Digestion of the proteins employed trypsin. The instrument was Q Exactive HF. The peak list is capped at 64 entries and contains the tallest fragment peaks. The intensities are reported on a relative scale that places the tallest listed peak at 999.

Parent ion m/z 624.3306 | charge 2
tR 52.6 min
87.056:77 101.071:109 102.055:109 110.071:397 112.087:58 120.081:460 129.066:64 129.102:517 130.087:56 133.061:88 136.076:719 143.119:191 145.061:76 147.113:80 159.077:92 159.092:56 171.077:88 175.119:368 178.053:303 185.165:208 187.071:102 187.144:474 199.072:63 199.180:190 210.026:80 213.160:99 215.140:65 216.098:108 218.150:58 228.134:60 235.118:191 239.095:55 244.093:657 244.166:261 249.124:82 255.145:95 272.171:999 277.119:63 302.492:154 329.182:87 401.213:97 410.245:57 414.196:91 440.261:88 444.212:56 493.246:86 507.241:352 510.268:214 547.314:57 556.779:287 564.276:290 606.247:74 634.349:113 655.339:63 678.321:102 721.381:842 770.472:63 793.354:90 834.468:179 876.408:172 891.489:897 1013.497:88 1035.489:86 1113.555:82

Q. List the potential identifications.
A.
  DAGLGISSTASLR (0.99)

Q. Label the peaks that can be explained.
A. {"y(1)": 175.119, "y(5)": 547.314, "y(6)": 634.349, "y(7)": 721.381, "y(8)": 834.468, "y(9)": 891.489, "b(2)": 187.071, "b(3)": 244.093, "b(5)": 414.196, "a(2)": 159.077, "a(3)": 216.098, "internal GLG": 228.134, "immonium R-NH3": 112.087}

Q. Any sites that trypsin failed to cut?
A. No.

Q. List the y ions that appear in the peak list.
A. y1, y5, y6, y7, y8 and y9.